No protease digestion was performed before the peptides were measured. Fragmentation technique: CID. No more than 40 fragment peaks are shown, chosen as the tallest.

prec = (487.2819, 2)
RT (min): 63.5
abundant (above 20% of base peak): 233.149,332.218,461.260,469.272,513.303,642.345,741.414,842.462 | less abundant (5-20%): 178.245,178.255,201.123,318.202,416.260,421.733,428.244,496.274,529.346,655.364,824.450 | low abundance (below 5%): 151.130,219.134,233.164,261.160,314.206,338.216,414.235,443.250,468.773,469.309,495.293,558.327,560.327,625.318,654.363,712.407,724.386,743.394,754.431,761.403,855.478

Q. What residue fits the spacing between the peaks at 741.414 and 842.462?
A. Gap of 101.048 observed, consistent with residue mass 101.048 for threonine (T).

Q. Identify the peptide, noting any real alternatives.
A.
1. VLSNVEVTL	0.99

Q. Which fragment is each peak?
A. 233.149 = y2; 332.218 = y3; 461.260 = y4; 560.327 = y5; 761.403 = y7; 414.235 = b4; 513.303 = b5; 642.345 = b6; 741.414 = b7; 842.462 = b8; 314.206 = y3-H2O; 443.250 = y4-H2O; 743.394 = y7-H2O; 495.293 = b5-H2O; 496.274 = b5-NH3; 625.318 = b6-NH3; 724.386 = b7-NH3; 824.450 = b8-H2O; 201.123 = internal LS